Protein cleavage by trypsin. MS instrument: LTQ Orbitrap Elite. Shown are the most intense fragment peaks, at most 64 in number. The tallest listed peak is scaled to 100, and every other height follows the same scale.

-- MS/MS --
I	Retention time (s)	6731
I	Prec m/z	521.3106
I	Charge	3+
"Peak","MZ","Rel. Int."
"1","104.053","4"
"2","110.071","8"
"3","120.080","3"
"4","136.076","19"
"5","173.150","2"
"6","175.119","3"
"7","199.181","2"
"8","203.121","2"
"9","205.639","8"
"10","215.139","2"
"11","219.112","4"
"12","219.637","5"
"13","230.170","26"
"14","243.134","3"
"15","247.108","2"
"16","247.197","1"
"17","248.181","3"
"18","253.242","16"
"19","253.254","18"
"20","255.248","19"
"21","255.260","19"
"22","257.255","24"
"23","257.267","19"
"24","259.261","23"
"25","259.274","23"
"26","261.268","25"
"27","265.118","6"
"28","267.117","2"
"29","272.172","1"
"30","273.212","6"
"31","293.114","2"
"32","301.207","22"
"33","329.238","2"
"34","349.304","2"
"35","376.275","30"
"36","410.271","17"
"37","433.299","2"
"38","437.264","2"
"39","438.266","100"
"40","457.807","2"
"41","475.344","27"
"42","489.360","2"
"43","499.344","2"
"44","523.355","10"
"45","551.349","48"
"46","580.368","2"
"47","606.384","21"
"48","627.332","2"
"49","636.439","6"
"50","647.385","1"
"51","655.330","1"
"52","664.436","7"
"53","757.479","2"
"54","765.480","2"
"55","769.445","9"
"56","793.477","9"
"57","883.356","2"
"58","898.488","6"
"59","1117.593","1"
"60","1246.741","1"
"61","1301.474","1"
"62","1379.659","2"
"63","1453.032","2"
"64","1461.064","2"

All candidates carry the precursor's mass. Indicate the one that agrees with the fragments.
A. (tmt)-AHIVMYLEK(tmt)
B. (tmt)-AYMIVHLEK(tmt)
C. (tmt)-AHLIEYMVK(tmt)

C = (tmt)-AHLIEYMVK(tmt).

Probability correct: 99%
Peaks accounted for: 438.266 b2 | 551.349 b3 | 376.275 y1 | 475.344 y2 | 230.170 cleaved tag | 301.207 b1 | 606.384 y3 | 136.076 imm(Y) | 410.271 a2 | 523.355 a3 | 793.477 b5 | 769.445 y4 | 110.071 imm(H) | 664.436 b4 | 898.488 y5 | 636.439 a4 | 273.212 a1 | 265.118 int EY-28 | 219.637 b2^2 | 104.053 imm(M) | 243.134 int IE | 215.139 int IE-28 | 293.114 int EY | 765.480 a5